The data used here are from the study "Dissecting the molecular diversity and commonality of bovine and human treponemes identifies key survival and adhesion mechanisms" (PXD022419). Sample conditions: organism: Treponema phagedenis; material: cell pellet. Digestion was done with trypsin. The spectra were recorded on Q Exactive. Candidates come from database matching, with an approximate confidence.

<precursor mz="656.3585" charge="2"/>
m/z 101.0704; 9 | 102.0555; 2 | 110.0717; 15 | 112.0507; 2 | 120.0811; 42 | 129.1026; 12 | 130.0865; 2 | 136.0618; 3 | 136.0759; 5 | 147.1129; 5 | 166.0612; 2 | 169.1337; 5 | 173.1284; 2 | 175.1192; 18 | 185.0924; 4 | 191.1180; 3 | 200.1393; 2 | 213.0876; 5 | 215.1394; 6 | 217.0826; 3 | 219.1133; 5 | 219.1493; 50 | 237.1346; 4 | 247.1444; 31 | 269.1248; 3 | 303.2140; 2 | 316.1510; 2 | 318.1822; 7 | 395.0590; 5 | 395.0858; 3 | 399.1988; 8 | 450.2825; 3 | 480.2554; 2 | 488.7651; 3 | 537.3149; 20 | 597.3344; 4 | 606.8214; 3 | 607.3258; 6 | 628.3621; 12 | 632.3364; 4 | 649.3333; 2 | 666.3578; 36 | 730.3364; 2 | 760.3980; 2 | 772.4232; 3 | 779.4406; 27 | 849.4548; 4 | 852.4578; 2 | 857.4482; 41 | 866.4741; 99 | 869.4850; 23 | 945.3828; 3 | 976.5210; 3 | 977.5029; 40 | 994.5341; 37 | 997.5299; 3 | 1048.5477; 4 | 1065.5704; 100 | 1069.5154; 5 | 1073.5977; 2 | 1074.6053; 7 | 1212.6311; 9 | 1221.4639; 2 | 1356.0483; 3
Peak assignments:
101.0704,Q immonium
102.0555,E immonium
120.0811,F immonium
175.1192,y1
191.1180,int(FA-CO)
217.0826,int(ES)
219.1133,int(FA)
219.1493,a2
247.1444,b2
303.2140,y2
318.1822,b3
450.2825,y3
488.7651,y8-H2O^2+
537.3149,y4
606.8214,y10^2+
649.3333,y5-NH3
666.3578,y5
779.4406,y6
849.4548,y7-NH3
866.4741,y7
976.5210,y8-H2O
977.5029,y8-NH3
994.5341,y8
1048.5477,y9-NH3
1065.5704,y9
1212.6311,y10
Suggested sequence: VFAQSIESFKR, probability 0.99
Modifications: none; Molecular formula: C60H94N16O17; Monoisotopic mass: 1310.6983 Da; Precursor error: +3.2 ppm; Share of listed intensity explained: 72%; Bond coverage: 10 of 10; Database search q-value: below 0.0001; Source protein: ABC transporter ATP-binding protein (FUT82_14270, A0A0B7GV16); Residues: 221-231; Measured neutral mass: 1310.702 Da; Stretches of unproven order: none